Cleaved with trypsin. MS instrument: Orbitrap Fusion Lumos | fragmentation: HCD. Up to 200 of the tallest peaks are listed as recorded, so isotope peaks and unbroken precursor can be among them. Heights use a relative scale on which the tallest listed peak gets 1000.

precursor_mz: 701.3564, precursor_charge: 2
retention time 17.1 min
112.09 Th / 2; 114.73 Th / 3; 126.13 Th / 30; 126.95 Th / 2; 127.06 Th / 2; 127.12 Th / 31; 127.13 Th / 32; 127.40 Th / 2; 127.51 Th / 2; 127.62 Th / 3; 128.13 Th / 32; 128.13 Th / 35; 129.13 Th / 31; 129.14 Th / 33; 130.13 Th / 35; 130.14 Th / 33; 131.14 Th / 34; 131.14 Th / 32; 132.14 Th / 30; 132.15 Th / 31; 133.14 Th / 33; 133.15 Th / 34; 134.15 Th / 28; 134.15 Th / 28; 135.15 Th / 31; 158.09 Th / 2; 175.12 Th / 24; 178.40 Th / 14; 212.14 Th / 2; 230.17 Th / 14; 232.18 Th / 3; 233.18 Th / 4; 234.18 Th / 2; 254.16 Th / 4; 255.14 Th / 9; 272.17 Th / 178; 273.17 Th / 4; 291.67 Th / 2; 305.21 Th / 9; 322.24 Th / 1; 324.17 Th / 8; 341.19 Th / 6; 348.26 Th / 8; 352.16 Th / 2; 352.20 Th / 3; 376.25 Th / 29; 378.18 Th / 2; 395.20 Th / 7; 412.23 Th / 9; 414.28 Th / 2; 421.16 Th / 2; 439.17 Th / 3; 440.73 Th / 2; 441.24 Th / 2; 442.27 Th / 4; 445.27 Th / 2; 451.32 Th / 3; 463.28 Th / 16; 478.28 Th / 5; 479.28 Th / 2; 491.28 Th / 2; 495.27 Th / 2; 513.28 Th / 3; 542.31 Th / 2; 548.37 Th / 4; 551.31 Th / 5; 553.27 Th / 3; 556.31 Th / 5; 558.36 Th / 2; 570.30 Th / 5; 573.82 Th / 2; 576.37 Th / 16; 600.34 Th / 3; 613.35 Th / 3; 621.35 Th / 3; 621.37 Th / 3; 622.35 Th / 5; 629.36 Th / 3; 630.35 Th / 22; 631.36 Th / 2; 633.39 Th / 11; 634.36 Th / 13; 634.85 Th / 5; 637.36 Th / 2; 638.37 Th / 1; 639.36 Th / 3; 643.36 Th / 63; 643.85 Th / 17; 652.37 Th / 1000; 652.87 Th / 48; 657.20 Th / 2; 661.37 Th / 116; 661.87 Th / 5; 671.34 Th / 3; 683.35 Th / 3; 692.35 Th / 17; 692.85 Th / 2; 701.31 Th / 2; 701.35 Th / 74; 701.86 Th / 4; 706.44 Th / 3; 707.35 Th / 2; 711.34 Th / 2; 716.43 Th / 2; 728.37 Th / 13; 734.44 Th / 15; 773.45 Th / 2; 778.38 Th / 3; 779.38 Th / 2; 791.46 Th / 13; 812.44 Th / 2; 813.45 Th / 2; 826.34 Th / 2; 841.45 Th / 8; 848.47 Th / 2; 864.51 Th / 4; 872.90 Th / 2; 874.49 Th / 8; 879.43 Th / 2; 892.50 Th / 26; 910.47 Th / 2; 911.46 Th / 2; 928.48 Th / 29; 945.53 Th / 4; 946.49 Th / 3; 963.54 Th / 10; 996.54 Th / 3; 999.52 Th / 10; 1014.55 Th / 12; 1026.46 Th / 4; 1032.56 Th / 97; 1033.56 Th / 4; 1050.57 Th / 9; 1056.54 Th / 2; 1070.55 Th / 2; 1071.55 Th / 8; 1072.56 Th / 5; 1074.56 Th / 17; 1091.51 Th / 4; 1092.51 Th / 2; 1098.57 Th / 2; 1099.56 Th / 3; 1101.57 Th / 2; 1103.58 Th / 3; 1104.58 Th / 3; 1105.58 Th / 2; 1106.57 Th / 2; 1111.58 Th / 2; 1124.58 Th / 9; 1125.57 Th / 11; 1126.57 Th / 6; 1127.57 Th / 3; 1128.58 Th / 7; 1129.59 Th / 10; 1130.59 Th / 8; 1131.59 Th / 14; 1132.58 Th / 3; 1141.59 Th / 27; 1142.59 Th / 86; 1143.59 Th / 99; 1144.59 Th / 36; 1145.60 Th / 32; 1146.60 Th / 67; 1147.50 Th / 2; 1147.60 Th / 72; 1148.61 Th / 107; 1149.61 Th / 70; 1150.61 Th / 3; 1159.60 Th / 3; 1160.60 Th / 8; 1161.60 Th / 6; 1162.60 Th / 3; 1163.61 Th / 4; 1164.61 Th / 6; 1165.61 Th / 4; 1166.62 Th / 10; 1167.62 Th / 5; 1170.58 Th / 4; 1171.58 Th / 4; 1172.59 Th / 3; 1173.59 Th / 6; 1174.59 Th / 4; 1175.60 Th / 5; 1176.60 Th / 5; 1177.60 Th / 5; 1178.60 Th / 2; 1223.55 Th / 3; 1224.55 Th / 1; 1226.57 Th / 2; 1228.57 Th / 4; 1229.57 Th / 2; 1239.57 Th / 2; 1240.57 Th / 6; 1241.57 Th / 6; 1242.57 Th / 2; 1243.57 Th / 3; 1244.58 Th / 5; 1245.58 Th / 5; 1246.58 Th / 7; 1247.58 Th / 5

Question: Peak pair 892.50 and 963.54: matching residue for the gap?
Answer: Subtraction gives 71.04, which matches the residue mass of alanine (A) (71.04).

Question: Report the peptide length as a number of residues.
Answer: 11 amino acid residues.

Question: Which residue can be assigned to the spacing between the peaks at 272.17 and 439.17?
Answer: The residue matching the gap of 167.00 is serine (S) with phosphorylation, residue mass 167.00.

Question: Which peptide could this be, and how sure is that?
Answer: [TMTpro]-ASLGTGTAS[Phospho]PR - confident

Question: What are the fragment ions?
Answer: y1 (175.12) | y2 (272.17) | y3 (439.17) | y8 (826.34) | y10 (1026.46) | b1 (376.25) | b2 (463.28) | b3 (576.37) | b4 (633.39) | b5 (734.44) | b6 (791.46) | b7 (892.50) | b8 (963.54) | y1-17 (158.09) | y2-18 (254.16) | y2-17 (255.14) | y3-98 (341.19) | y3-18 (421.16) | y4-98 (412.23) | y5-98 (513.28) | y6-98 (570.30) | y7-98 (671.34) | y8-98 (728.37) | y9-98 (841.45) | y10-98 (928.48) | b2-18 (445.27) | b3-18 (558.36) | b5-18 (716.43) | b6-18 (773.45) | b7-18 (874.49) | b8-18 (945.53) | b9-98 (1032.56) | a1 (348.26) | a3 (548.37) | a5 (706.44) | a7 (864.51) | parent-98(2+) (652.37) | parent-18(2+) (692.35) | parent(2+) (701.35) | R-17 immonium (112.09) | intact tag (305.21) | tag reporter (126.13) | tag reporter (127.12) | tag reporter (127.13) | tag reporter (128.13) | tag reporter (128.13) | tag reporter (129.13) | tag reporter (129.14) | tag reporter (130.13) | tag reporter (130.14) | tag reporter (131.14) | tag reporter (131.14) | tag reporter (132.14) | tag reporter (132.15) | tag reporter (133.14) | tag reporter (133.15) | tag reporter (134.15) | tag reporter (134.15) | tag reporter (135.15) | y2 iso1 (273.17) | parent-98(2+) iso1 (652.87) | parent-18(2+) iso1 (692.85) | parent(2+) iso1 (701.86) | b9-98 iso1 (1033.56)

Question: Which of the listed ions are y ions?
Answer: y1, y2, y3, y8 and y10.

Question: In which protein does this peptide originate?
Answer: Bridging integrator 2 (BIN2, Q9UBW5), residues 450 to 460.

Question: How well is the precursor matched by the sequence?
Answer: Against the calculated m/z of 701.3566, the error is -0.2 ppm.

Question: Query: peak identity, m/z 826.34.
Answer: The peak at m/z 826.34 is the ion y8, which here means the last 8 residues (GTGTASPR), charge 1+.